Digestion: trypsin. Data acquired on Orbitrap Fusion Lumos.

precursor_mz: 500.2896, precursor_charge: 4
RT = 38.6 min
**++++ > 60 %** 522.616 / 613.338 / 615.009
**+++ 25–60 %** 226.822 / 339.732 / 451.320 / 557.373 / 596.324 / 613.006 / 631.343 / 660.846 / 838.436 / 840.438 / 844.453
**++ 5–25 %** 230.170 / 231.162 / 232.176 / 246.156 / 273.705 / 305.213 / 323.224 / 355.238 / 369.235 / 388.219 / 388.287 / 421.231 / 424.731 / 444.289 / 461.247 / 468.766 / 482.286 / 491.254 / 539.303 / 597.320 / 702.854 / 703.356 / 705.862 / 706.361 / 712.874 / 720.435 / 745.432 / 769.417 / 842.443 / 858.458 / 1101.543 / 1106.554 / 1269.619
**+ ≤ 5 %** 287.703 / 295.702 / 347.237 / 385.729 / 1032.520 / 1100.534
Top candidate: (tmtpro)-RLYPENNEARK(tmtpro)
Estimated confidence: near certain
Modifications: a TMTpro tag on the N-terminus and a TMTpro tag on K11
Elemental formula: C75[13C]14H146N22[15N]4O25
Monoisotopic mass: 1997.1304 Da
Precursor mass error: -0.5 ppm
Matched intensity: 36%
Bond coverage: 8 of 10
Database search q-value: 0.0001
Neutral mass: 1997.129 Da
Peaks accounted for: 226.822 = y3^3; 231.162 = b1^2; 287.703 = b2^2; 295.702 = y2-17^2; 305.213 = whole tag; 339.732 = y3^2; 369.235 = b3^2; 421.231 = y8^3; 451.320 = y1; 482.286 = b5^2; 539.303 = b6^2; 557.373 = b2-17; 596.324 = b7^2; 631.343 = y8^2; 660.846 = b8^2; 712.874 = y9^2; 720.435 = b3-17; 769.417 = y10^2